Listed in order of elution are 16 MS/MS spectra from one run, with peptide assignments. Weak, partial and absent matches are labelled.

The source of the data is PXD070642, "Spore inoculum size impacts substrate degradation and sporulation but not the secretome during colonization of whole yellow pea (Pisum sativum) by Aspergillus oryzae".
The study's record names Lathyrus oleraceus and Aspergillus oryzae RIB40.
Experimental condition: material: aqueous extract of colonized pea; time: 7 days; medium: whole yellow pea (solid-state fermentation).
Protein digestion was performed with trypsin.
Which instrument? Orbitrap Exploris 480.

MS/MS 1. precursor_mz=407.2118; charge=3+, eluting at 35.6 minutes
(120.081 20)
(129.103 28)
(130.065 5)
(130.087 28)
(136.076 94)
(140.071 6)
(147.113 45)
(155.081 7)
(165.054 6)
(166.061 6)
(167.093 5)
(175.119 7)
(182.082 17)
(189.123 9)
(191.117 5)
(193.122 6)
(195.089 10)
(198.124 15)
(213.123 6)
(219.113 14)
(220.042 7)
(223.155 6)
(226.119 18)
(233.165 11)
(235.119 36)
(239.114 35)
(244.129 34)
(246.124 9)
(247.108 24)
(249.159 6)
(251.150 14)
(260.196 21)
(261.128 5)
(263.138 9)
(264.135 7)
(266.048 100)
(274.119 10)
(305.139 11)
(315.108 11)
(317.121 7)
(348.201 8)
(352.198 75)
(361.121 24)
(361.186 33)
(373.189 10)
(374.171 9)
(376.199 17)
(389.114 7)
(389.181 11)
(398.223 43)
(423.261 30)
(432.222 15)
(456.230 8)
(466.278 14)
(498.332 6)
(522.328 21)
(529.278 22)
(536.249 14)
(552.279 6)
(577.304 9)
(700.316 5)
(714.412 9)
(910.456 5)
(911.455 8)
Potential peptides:
1) THLPQNPHLY (confident)
Molecular formula: C56H82N16O15; Error: -0.8 ppm; Intensity explained: 24%; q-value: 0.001; Order taken from the database: T1-H2, P4-Q5, H8-L9
Identified fragments:
(120.081 20) = ?
(129.103 28) = ?
(130.065 5) = ?
(130.087 28) = ?
(136.076 94) = immonium Y
(140.071 6) = ?
(147.113 45) = ?
(155.081 7) = ?
(165.054 6) = ?
(166.061 6) = ?
(167.093 5) = ?
(175.119 7) = ?
(182.082 17) = y1
(189.123 9) = ?
(191.117 5) = ?
(193.122 6) = ?
(195.089 10) = ?
(198.124 15) = ?
(213.123 6) = ?
(219.113 14) = ?
(220.042 7) = ?
(223.155 6) = ?
(226.119 18) = ?
(233.165 11) = ?
(235.119 36) = ?
(239.114 35) = b2
(244.129 34) = ?
(246.124 9) = ?
(247.108 24) = ?
(249.159 6) = ?
(251.150 14) = ?
(260.196 21) = ?
(261.128 5) = ?
(263.138 9) = ?
(264.135 7) = ?
(266.048 100) = ?
(274.119 10) = ?
(305.139 11) = ?
(315.108 11) = ?
(317.121 7) = ?
(348.201 8) = internal HLP
(352.198 75) = b3
(361.121 24) = ?
(361.186 33) = ?
(373.189 10) = ?
(374.171 9) = ?
(376.199 17) = ?
(389.114 7) = ?
(389.181 11) = ?
(398.223 43) = ?
(423.261 30) = ?
(432.222 15) = y3
(456.230 8) = ?
(466.278 14) = ?
(498.332 6) = ?
(522.328 21) = ?
(529.278 22) = y4
(536.249 14) = ?
(552.279 6) = ?
(577.304 9) = b5
(700.316 5) = ?
(714.412 9) = ?
(910.456 5) = ?
(911.455 8) = ?

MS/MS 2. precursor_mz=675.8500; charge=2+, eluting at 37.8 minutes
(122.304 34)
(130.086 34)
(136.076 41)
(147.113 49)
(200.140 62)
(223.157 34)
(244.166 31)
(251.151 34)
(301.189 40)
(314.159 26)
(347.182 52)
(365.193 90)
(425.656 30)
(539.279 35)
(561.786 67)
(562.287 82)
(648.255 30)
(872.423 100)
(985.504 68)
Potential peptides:
1) NIHITTMTQYK selected as M+1 (confident)
Molecular formula: C59H96N16O18S; Intensity explained: 80%; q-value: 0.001; Order taken from the database: N1-I2, T5-M7, T8-Y10
Identified fragments:
(122.304 34) = ?
(130.086 34) = y1-NH3
(136.076 41) = immonium Y
(147.113 49) = y1
(200.140 62) = a2
(223.157 34) = internal IH-CO
(244.166 31) = ?
(251.151 34) = internal IH
(301.189 40) = ?
(314.159 26) = ?
(347.182 52) = b3-H2O
(365.193 90) = b3
(425.656 30) = ?
(539.279 35) = y4
(561.786 67) = y9(2+)
(562.287 82) = y9(2+) isotope
(648.255 30) = ?
(872.423 100) = y7
(985.504 68) = y8

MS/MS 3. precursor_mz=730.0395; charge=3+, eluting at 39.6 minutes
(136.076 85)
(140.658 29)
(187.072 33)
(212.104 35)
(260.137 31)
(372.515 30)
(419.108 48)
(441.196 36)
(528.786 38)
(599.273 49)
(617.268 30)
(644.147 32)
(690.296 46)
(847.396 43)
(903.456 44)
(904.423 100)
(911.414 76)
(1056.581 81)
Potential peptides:
1) TTHTATYAGINPTQPGLSTAGK selected as M+1 (tentative)
Identified fragments:
(136.076 85) = immonium Y
(140.658 29) = ?
(187.072 33) = ?
(212.104 35) = b4-H2O(2+)
(260.137 31) = ?
(372.515 30) = ?
(419.108 48) = ?
(441.196 36) = ?
(528.786 38) = y11(2+)
(599.273 49) = ?
(617.268 30) = ?
(644.147 32) = ?
(690.296 46) = ?
(847.396 43) = b8
(903.456 44) = ?
(904.423 100) = b9
(911.414 76) = ?
(1056.581 81) = y11

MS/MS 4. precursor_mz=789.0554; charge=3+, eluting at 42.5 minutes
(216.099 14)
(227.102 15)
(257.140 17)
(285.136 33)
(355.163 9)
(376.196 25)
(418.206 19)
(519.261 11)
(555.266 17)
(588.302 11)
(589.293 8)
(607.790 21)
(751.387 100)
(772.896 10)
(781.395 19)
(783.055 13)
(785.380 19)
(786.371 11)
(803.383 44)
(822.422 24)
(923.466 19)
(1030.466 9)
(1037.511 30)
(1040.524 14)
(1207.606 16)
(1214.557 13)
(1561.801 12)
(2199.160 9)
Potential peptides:
1) HFVGFSQPEQGLNTAPVHGGER selected as M+1 (confident)
Molecular formula: C104H154N32O32; Intensity explained: 94%; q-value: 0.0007; Order taken from the database: H1-F2, V3-F5, S6-Q7, P8-Q10, P16-V17, G19-R22
Identified fragments:
(216.099 14) = internal SQ
(227.102 15) = internal PE
(257.140 17) = a2
(285.136 33) = b2
(355.163 9) = internal QPE
(376.196 25) = y7(2+)
(418.206 19) = y4
(519.261 11) = y10(2+)
(555.266 17) = y5
(588.302 11) = b5
(589.293 8) = ?
(607.790 21) = b11(2+)
(751.387 100) = y7
(772.896 10) = ?
(781.395 19) = y15(2+)
(783.055 13) = precursor-NH3(3+)
(785.380 19) = b7-H2O
(786.371 11) = b7-NH3
(803.383 44) = b7
(822.422 24) = y8
(923.466 19) = y9
(1030.466 9) = ?
(1037.511 30) = y10
(1040.524 14) = y20(2+)
(1207.606 16) = y12
(1214.557 13) = b11
(1561.801 12) = y15
(2199.160 9) = ?

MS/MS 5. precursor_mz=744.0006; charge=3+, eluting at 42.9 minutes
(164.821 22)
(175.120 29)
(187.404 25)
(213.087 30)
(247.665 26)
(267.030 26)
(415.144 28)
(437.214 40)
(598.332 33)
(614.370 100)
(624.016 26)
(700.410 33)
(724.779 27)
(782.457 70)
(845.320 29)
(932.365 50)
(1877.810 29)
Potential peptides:
1) KPFLQPAPDSDTSC[+57.0215]M[+15.9949]TFDR selected as M+1 (fairly confident)
Molecular formula: C95H145N25O33S2; Intensity explained: 56%; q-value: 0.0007; Order taken from the database: K1-Q5, P6-A7, P8-T12, C14-T16, F17-D18
Identified fragments:
(164.821 22) = ?
(175.120 29) = y1
(187.404 25) = ?
(213.087 30) = internal PD
(247.665 26) = ?
(267.030 26) = ?
(415.144 28) = ?
(437.214 40) = y3
(598.332 33) = ?
(614.370 100) = b5
(624.016 26) = ?
(700.410 33) = ?
(724.779 27) = ?
(782.457 70) = b7
(845.320 29) = y6
(932.365 50) = y7
(1877.810 29) = ?

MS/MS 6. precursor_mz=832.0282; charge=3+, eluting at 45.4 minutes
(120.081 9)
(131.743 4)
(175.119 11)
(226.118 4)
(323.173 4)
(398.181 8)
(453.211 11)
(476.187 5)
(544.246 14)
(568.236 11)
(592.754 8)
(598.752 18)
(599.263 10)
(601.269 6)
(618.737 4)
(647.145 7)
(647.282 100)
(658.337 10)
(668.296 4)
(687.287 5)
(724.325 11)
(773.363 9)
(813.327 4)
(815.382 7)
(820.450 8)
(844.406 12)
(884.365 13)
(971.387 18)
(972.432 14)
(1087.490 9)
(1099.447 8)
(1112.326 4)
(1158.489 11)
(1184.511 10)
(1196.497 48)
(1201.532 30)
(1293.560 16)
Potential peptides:
1) PYHFIDAQDNPPQSC[+57.0215]GVDYDR (confident)
Molecular formula: C108H152N30O37S; Error: -1.1 ppm; Intensity explained: 82%; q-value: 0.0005; Order taken from the database: P1-H3, F4-I5, Q8-D9, G16-V17, Y19-D20
Identified fragments:
(120.081 9) = immonium F
(131.743 4) = ?
(175.119 11) = y1
(226.118 4) = internal PQ
(323.173 4) = internal PPQ
(398.181 8) = b3
(453.211 11) = y3
(476.187 5) = ?
(544.246 14) = b9(2+)
(568.236 11) = y4
(592.754 8) = b10-NH3(2+)
(598.752 18) = y10(2+)
(599.263 10) = ?
(601.269 6) = b10(2+)
(618.737 4) = ?
(647.145 7) = ?
(647.282 100) = y11(2+)
(658.337 10) = b5
(668.296 4) = ?
(687.287 5) = ?
(724.325 11) = y6
(773.363 9) = b6
(813.327 4) = ?
(815.382 7) = ?
(820.450 8) = ?
(844.406 12) = b7
(884.365 13) = y7
(971.387 18) = y8
(972.432 14) = ?
(1087.490 9) = b9
(1099.447 8) = y9
(1112.326 4) = ?
(1158.489 11) = ?
(1184.511 10) = b10-NH3
(1196.497 48) = y10
(1201.532 30) = b10
(1293.560 16) = y11

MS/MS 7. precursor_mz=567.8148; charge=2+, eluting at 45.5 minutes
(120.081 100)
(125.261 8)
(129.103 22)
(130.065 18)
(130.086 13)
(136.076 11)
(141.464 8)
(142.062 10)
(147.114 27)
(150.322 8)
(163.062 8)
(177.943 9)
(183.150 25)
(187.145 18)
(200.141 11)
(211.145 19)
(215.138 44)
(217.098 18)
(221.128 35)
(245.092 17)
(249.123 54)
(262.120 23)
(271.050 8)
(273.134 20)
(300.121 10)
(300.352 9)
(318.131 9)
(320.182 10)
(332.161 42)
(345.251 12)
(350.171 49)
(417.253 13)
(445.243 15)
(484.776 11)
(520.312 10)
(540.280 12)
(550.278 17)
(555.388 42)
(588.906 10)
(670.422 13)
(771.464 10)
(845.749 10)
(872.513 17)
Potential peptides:
1) FNTTDPIVVK selected as M+1 (confident)
Molecular formula: C52H84N12O16; Intensity explained: 38%; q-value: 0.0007; Order taken from the database: F1-N2, P6-I7
Identified fragments:
(120.081 100) = immonium F
(125.261 8) = ?
(129.103 22) = y1-H2O
(130.065 18) = ?
(130.086 13) = y1-NH3
(136.076 11) = ?
(141.464 8) = ?
(142.062 10) = ?
(147.114 27) = y1
(150.322 8) = ?
(163.062 8) = ?
(177.943 9) = ?
(183.150 25) = ?
(187.145 18) = ?
(200.141 11) = ?
(211.145 19) = ?
(215.138 44) = ?
(217.098 18) = ?
(221.128 35) = ?
(245.092 17) = b2-NH3
(249.123 54) = ?
(262.120 23) = b2
(271.050 8) = ?
(273.134 20) = ?
(300.121 10) = internal TTD-H2O
(300.352 9) = ?
(318.131 9) = internal TTD
(320.182 10) = ?
(332.161 42) = ?
(345.251 12) = y3
(350.171 49) = ?
(417.253 13) = ?
(445.243 15) = ?
(484.776 11) = y9-H2O(2+)
(520.312 10) = ?
(540.280 12) = ?
(550.278 17) = ?
(555.388 42) = y5
(588.906 10) = ?
(670.422 13) = y6
(771.464 10) = y7
(845.749 10) = ?
(872.513 17) = y8

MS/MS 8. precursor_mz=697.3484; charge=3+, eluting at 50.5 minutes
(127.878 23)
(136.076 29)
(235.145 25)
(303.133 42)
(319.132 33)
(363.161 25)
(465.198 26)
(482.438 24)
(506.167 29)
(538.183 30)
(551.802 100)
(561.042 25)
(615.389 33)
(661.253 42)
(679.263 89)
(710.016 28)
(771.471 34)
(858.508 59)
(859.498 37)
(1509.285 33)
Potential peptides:
1) ADVGDSSQVGAPM[+15.9949]SGVVVEIR selected as M+1 (tentative)
Identified fragments:
(127.878 23) = ?
(136.076 29) = ?
(235.145 25) = ?
(303.133 42) = ?
(319.132 33) = ?
(363.161 25) = ?
(465.198 26) = ?
(482.438 24) = ?
(506.167 29) = ?
(538.183 30) = ?
(551.802 100) = y10(2+)
(561.042 25) = ?
(615.389 33) = y5
(661.253 42) = ?
(679.263 89) = ?
(710.016 28) = ?
(771.471 34) = y7
(858.508 59) = y8
(859.498 37) = ?
(1509.285 33) = ?

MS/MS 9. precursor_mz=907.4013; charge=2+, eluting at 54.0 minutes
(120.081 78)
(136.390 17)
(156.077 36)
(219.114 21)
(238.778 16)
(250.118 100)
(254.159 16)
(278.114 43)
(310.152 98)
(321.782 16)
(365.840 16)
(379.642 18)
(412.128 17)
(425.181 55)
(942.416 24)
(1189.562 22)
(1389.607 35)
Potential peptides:
1) NYFAETEQVM[+15.9949]FQPGH (tentative)
Identified fragments:
(120.081 78) = immonium F
(136.390 17) = ?
(156.077 36) = y1
(219.114 21) = internal FA
(238.778 16) = ?
(250.118 100) = a2
(254.159 16) = ?
(278.114 43) = b2
(310.152 98) = y3
(321.782 16) = ?
(365.840 16) = ?
(379.642 18) = ?
(412.128 17) = ?
(425.181 55) = b3
(942.416 24) = y8-NH3
(1189.562 22) = ?
(1389.607 35) = y12

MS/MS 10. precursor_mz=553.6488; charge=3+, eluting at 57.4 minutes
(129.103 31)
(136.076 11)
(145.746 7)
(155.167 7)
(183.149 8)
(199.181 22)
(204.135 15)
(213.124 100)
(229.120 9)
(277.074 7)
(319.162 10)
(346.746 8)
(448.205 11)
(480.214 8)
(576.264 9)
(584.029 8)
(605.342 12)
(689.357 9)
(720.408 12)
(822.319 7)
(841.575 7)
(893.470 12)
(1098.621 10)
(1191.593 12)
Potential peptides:
1) LILKPIYEIQEN[+0.9840]GK (fairly confident)
Molecular formula: C77H127N17O23; Error: -2.7 ppm; Intensity explained: 34%; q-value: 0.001; Order taken from the database: L1-K4, P5-I9, G13-K14
Identified fragments:
(129.103 31) = y1-H2O
(136.076 11) = immonium Y
(145.746 7) = ?
(155.167 7) = ?
(183.149 8) = ?
(199.181 22) = a2
(204.135 15) = y2
(213.124 100) = ?
(229.120 9) = ?
(277.074 7) = ?
(319.162 10) = y3
(346.746 8) = ?
(448.205 11) = y4
(480.214 8) = ?
(576.264 9) = y5
(584.029 8) = ?
(605.342 12) = ?
(689.357 9) = ?
(720.408 12) = ?
(822.319 7) = ?
(841.575 7) = ?
(893.470 12) = ?
(1098.621 10) = ?
(1191.593 12) = y10

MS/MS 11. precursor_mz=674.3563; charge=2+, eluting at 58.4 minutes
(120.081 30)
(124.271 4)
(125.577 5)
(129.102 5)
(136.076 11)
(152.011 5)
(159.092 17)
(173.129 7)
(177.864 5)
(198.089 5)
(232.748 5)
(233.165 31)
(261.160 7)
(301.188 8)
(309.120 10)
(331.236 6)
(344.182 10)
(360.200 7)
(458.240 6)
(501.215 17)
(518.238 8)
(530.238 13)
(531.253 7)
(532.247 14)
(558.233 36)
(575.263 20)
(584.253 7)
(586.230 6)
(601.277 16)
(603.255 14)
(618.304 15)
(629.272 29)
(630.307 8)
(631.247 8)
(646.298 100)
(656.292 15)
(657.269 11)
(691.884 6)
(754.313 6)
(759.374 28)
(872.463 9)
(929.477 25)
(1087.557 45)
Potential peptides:
1) IFGTGLLNGN[+0.9840]GQR (fairly confident)
Molecular formula: C58H94N18O19; Error: +2.8 ppm; Intensity explained: 51%; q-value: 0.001; Order taken from the database: I1-F2, G3-T4, G9-N10, G11-R13
Identified fragments:
(120.081 30) = immonium F
(124.271 4) = ?
(125.577 5) = ?
(129.102 5) = ?
(136.076 11) = ?
(152.011 5) = ?
(159.092 17) = ?
(173.129 7) = ?
(177.864 5) = ?
(198.089 5) = ?
(232.748 5) = ?
(233.165 31) = a2
(261.160 7) = b2
(301.188 8) = ?
(309.120 10) = ?
(331.236 6) = ?
(344.182 10) = ?
(360.200 7) = y3
(458.240 6) = b5-H2O
(501.215 17) = ?
(518.238 8) = ?
(530.238 13) = ?
(531.253 7) = ?
(532.247 14) = y5
(558.233 36) = ?
(575.263 20) = ?
(584.253 7) = ?
(586.230 6) = ?
(601.277 16) = ?
(603.255 14) = ?
(618.304 15) = ?
(629.272 29) = y6-NH3
(630.307 8) = ?
(631.247 8) = ?
(646.298 100) = y6
(656.292 15) = ?
(657.269 11) = ?
(691.884 6) = ?
(754.313 6) = ?
(759.374 28) = y7
(872.463 9) = y8
(929.477 25) = y9
(1087.557 45) = y11

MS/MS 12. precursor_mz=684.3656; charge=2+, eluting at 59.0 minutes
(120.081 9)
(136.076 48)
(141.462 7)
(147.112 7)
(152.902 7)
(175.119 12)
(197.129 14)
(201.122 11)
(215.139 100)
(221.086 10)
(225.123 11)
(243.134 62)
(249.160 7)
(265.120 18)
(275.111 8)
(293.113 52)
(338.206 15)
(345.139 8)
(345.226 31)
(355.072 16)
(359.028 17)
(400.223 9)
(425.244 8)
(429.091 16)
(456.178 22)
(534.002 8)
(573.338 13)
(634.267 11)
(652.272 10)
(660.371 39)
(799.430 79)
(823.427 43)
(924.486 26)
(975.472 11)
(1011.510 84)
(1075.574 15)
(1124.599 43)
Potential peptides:
1) EIISTYSIDGLR selected as M+1 (confident)
Molecular formula: C60H99N15O21; Intensity explained: 62%; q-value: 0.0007; Order taken from the database: E1-I2, I8-D9, G10-L11
Identified fragments:
(120.081 9) = ?
(136.076 48) = immonium Y
(141.462 7) = ?
(147.112 7) = ?
(152.902 7) = ?
(175.119 12) = y1
(197.129 14) = ?
(201.122 11) = internal IS
(215.139 100) = a2
(221.086 10) = ?
(225.123 11) = b2-H2O
(243.134 62) = b2
(249.160 7) = ?
(265.120 18) = internal TY
(275.111 8) = ?
(293.113 52) = ?
(338.206 15) = b3-H2O
(345.139 8) = ?
(345.226 31) = y3
(355.072 16) = ?
(359.028 17) = ?
(400.223 9) = ?
(425.244 8) = b4-H2O
(429.091 16) = ?
(456.178 22) = ?
(534.002 8) = ?
(573.338 13) = y5
(634.267 11) = ?
(652.272 10) = ?
(660.371 39) = y6
(799.430 79) = ?
(823.427 43) = y7
(924.486 26) = y8
(975.472 11) = ?
(1011.510 84) = y9
(1075.574 15) = ?
(1124.599 43) = y10

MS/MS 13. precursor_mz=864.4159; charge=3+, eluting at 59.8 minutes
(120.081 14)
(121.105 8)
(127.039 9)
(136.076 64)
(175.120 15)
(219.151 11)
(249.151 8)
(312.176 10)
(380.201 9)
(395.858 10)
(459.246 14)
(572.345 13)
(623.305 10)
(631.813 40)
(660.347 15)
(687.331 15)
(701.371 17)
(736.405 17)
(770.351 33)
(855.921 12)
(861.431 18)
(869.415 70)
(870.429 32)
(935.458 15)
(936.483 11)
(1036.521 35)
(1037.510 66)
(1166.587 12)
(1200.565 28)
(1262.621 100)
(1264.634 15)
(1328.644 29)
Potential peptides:
1) VFEAGHEVPAYQPETAYEIFHR selected as M+1 (confident)
Molecular formula: C120H168N30O35; Intensity explained: 78%; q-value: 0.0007; Order taken from the database: V1-E7, P9-A10, P13-E14, A16-Y17, E18-I19
Identified fragments:
(120.081 14) = immonium F
(121.105 8) = ?
(127.039 9) = ?
(136.076 64) = immonium Y
(175.120 15) = y1
(219.151 11) = a2
(249.151 8) = ?
(312.176 10) = y2
(380.201 9) = ?
(395.858 10) = ?
(459.246 14) = y3
(572.345 13) = ?
(623.305 10) = b6-H2O
(631.813 40) = y10(2+)
(660.347 15) = ?
(687.331 15) = y11-NH3(2+)
(701.371 17) = y5
(736.405 17) = ?
(770.351 33) = b7
(855.921 12) = ?
(861.431 18) = y14(2+)
(869.415 70) = b8
(870.429 32) = ?
(935.458 15) = y7
(936.483 11) = ?
(1036.521 35) = y8
(1037.510 66) = b10
(1166.587 12) = ?
(1200.565 28) = b11
(1262.621 100) = y10
(1264.634 15) = ?
(1328.644 29) = b12

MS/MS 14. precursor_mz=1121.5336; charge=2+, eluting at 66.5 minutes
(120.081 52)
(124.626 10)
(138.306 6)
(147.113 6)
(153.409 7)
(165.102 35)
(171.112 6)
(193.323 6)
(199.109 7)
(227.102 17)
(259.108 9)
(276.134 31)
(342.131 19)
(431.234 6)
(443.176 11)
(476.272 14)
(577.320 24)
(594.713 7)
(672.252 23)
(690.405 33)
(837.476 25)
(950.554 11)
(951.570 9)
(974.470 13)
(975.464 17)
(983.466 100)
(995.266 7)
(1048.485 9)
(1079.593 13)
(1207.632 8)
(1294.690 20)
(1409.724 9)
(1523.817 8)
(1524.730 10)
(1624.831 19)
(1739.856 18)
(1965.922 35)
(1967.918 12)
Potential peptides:
1) FQPEDTNDSQELFLTDTIK selected as M+1 (confident)
Molecular formula: C98H149N23O37; Intensity explained: 76%; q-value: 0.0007; Order taken from the database: F1-Q2, P3-E4, T6-N7, S9-Q10, D16-I18
Identified fragments:
(120.081 52) = immonium F
(124.626 10) = ?
(138.306 6) = ?
(147.113 6) = y1
(153.409 7) = ?
(165.102 35) = ?
(171.112 6) = ?
(193.323 6) = ?
(199.109 7) = internal PE-CO
(227.102 17) = internal PE
(259.108 9) = b2-NH3
(276.134 31) = b2
(342.131 19) = internal PED
(431.234 6) = ?
(443.176 11) = internal PEDT
(476.272 14) = y4
(577.320 24) = y5
(594.713 7) = ?
(672.252 23) = internal PEDTND
(690.405 33) = y6
(837.476 25) = y7
(950.554 11) = y8
(951.570 9) = ?
(974.470 13) = y17-H2O(2+)
(975.464 17) = ?
(983.466 100) = y17(2+)
(995.266 7) = ?
(1048.485 9) = ?
(1079.593 13) = y9
(1207.632 8) = ?
(1294.690 20) = y11
(1409.724 9) = y12
(1523.817 8) = ?
(1524.730 10) = ?
(1624.831 19) = y14
(1739.856 18) = y15
(1965.922 35) = y17
(1967.918 12) = ?

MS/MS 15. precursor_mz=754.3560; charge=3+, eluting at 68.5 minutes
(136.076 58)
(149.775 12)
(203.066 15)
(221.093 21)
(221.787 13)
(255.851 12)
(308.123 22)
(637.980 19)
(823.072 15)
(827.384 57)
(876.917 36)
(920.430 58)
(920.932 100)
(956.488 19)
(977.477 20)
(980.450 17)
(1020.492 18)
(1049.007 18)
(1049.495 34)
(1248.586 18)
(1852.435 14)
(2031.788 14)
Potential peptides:
1) YGSLSVGDEVIC[+57.0215]EYDELRR selected as M+1 (fairly confident)
Molecular formula: C96H150N26O35S; Intensity explained: 64%; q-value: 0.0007; Order taken from the database: G7-R19
Identified fragments:
(136.076 58) = immonium Y
(149.775 12) = ?
(203.066 15) = ?
(221.093 21) = b2
(221.787 13) = ?
(255.851 12) = ?
(308.123 22) = b3
(637.980 19) = ?
(823.072 15) = ?
(827.384 57) = y13(2+)
(876.917 36) = y14(2+)
(920.430 58) = y15(2+)
(920.932 100) = y15(2+) isotope
(956.488 19) = ?
(977.477 20) = ?
(980.450 17) = ?
(1020.492 18) = y17(2+)
(1049.007 18) = y18(2+)
(1049.495 34) = ?
(1248.586 18) = ?
(1852.435 14) = ?
(2031.788 14) = ?

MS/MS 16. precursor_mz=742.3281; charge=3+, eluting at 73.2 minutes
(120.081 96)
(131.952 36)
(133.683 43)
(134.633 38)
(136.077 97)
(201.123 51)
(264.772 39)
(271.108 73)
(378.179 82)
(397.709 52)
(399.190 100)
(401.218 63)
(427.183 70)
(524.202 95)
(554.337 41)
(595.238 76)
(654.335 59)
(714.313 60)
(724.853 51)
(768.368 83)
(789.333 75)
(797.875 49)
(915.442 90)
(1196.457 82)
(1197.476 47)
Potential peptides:
1) DSVKEDDYEDLFNYIC[+57.0215]AK selected as M+1 (fairly confident)
Molecular formula: C97H142N22O36S; Intensity explained: 43%; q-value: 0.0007; Order taken from the database: D1-D7, Y8-D10, Y14-I15, C16-K18
Identified fragments:
(120.081 96) = immonium F
(131.952 36) = ?
(133.683 43) = ?
(134.633 38) = ?
(136.077 97) = immonium Y
(201.123 51) = y2-NH3
(264.772 39) = ?
(271.108 73) = ?
(378.179 82) = y3
(397.709 52) = ?
(399.190 100) = ?
(401.218 63) = ?
(427.183 70) = ?
(524.202 95) = ?
(554.337 41) = ?
(595.238 76) = ?
(654.335 59) = y5
(714.313 60) = ?
(724.853 51) = ?
(768.368 83) = y6
(789.333 75) = b7
(797.875 49) = ?
(915.442 90) = y7
(1196.457 82) = b10
(1197.476 47) = ?